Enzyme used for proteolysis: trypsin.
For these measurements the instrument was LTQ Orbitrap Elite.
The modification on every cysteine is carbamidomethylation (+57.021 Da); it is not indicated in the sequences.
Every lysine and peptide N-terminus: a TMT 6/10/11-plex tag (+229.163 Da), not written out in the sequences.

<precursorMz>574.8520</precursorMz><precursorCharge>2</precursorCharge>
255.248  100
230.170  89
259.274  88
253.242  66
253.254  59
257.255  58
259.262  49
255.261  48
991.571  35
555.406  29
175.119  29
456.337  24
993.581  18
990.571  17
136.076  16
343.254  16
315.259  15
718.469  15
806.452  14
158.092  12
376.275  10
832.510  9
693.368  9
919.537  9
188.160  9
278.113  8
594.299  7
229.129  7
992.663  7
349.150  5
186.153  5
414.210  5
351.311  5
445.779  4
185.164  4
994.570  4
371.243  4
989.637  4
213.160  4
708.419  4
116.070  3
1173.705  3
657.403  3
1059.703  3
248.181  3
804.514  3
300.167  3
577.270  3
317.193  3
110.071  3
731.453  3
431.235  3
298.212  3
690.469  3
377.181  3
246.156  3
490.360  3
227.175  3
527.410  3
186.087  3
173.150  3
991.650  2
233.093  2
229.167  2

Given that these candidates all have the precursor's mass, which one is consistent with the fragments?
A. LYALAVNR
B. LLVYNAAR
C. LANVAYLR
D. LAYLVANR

B
A count of matched b and y ions gives 3 for A, 12 for B, 3 for C and 3 for D.

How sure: firm
Peaks accounted for: 136.076 = Imm-Y; 158.092 = y1-NH3; 175.119 = y1; 229.129 = y2-NH3; 230.170 = tag ion; 246.156 = y2; 300.167 = y3-NH3; 315.259 = a1; 317.193 = y3; 343.254 = b1; 349.150 = YNA internal; 377.181 = VYN internal; 414.210 = y4-NH3; 431.235 = y4; 456.337 = b2; 527.410 = a3; 555.406 = b3; 577.270 = y5-NH3; 594.299 = y5; 690.469 = a4; 693.368 = y6; 718.469 = b4; 804.514 = a5; 806.452 = y7; 832.510 = b5